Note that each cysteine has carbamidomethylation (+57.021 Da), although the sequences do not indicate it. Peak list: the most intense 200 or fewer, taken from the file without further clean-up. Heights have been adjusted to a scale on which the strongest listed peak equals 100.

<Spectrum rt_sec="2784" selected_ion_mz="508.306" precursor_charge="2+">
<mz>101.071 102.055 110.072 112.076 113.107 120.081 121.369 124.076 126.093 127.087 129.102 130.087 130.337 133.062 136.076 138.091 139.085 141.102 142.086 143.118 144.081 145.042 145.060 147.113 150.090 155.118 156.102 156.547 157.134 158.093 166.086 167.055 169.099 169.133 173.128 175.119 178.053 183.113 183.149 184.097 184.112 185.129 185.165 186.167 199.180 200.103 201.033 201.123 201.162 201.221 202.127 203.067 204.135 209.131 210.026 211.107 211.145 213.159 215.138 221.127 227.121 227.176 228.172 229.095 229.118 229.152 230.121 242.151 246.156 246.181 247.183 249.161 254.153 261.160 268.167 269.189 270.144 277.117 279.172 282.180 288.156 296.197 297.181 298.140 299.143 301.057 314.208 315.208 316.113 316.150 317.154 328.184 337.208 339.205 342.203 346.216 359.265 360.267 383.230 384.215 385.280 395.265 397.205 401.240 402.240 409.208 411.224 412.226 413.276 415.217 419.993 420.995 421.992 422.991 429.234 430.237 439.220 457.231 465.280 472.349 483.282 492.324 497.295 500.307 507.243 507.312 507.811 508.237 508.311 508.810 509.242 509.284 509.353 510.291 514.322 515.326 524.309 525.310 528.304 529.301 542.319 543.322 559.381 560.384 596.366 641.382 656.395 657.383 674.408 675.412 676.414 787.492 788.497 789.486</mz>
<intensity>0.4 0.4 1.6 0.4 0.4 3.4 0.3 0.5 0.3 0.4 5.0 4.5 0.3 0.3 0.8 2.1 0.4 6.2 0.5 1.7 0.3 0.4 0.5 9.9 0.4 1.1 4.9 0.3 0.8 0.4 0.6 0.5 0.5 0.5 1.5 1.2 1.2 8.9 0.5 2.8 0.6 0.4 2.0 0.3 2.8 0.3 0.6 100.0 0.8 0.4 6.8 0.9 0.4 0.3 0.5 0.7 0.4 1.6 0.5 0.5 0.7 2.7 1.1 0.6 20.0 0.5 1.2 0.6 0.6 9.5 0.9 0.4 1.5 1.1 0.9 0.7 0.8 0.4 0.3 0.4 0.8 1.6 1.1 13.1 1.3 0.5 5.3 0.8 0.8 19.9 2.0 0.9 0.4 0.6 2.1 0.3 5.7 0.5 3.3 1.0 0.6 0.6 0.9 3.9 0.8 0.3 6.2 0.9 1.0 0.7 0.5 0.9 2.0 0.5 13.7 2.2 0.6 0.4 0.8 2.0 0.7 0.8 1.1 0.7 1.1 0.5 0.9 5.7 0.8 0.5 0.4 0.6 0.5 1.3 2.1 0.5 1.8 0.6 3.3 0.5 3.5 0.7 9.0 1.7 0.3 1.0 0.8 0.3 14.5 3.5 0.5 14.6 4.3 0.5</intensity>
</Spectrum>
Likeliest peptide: DLLDSLLVK
Assignment confidence: 99%
PTMs: none
Formula: C46H82N10O15
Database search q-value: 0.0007
Observed mass: 1014.597 Da
Ions assigned: 129.102 y1-H2O, 130.087 y1-NH3, 147.113 y1, 185.165 internal LV-CO, 186.167 internal LV-CO M+1, 199.180 internal LL-CO, 201.123 a2, 202.127 a2 M+1, 203.067 internal DS, 211.107 b2-H2O, 213.159 internal LV, 227.176 internal LL, 228.172 y2-H2O, 229.118 b2, 229.152 y2-NH3, 230.121 b2 M+1, 246.181 y2, 247.183 y2 M+1, 298.140 internal LDS-H2O, 299.143 internal LDS-H2O M+1, 314.208 a3, 315.208 a3 M+1, 316.150 internal LDS, 317.154 internal LDS M+1, 342.203 b3, 359.265 y3, 360.267 y3 M+1, 413.276 internal SLLV, 429.234 a4, 430.237 a4 M+1, 439.220 b4-H2O, 457.231 b4, 472.349 y4, 559.381 y5, 560.384 y5 M+1, 656.395 y6-H2O, 657.383 y6-NH3, 674.408 y6, 675.412 y6 M+1, 676.414 y6 M+2, 787.492 y7, 788.497 y7 M+1

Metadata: Organism of origin: Methylomonas sp. The study asks why a single-point mutation (L219M) in alanyl-tRNA synthetase raises lactate tolerance in the methanotroph Methylomonas sp. DH-1. Whole-cell proteomes of strains carrying wild-type AlaRS or AlaRS L219M were compared under normal growth and lactate stress. The sample: strain: DH-1; material: cells; medium: nitrate mineral salts medium with 20% methane. Digestion: trypsin. The mass spectrometer used was Q Exactive Plus, with HCD as the fragmentation method.